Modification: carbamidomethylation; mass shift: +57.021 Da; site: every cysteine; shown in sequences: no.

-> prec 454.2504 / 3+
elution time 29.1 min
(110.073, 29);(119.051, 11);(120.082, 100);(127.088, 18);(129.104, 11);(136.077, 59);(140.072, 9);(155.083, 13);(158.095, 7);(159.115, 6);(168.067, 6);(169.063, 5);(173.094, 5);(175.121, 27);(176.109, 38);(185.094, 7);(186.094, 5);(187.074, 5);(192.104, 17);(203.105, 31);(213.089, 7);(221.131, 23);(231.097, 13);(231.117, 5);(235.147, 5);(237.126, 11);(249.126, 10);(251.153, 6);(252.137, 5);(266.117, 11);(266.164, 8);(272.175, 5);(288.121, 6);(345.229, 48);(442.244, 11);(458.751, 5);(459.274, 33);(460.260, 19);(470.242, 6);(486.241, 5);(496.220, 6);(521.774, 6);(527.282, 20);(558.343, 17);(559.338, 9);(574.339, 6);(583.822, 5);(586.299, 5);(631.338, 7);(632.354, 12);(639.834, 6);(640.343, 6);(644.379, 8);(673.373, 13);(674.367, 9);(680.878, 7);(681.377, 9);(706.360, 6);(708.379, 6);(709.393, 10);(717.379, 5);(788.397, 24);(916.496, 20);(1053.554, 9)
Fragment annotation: 175.12: y1 +R; 345.23: y3 +GI; 459.27: y4 +N; 558.34: y5 +V; 673.37: y6 +D; 788.40: y7 +D; 916.50: y8 +K; 458.75: y8++; 1053.55: y9 +H; 527.28: y9++; 583.82: y10++ +L; 632.35: y11++ +P; 158.10: y1-NH3; 442.24: y4-NH3; 680.88: precursor++; 496.22: HKDD internal; 706.36: PLHKDD internal; 110.07: imm H; 681.38: precursor++ iso1
Sequences that fit:
1. PPLHKDDVNGIR: 99%
PTMs: none; Formula: C59H97N19O18

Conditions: The biological material was derived from Homo sapiens. For these spectra the fragmentation method was HCD.